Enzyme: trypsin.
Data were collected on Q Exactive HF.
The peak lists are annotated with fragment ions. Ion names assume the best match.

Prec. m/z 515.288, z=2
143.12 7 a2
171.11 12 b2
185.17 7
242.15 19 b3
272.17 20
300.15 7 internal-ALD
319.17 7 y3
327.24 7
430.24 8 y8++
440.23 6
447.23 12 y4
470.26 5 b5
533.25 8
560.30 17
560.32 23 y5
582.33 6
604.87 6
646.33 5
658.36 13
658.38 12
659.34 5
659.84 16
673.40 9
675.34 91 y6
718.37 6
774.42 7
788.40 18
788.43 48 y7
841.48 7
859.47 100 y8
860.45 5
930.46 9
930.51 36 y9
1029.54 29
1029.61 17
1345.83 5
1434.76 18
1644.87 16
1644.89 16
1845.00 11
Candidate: VAALDLQSGR, probability 99%
Chemical formula: C43H76N14O15 | Explained intensity: 56% | Bonds covered: 7 of 9 | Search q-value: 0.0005 | Order taken from the database: S8-R10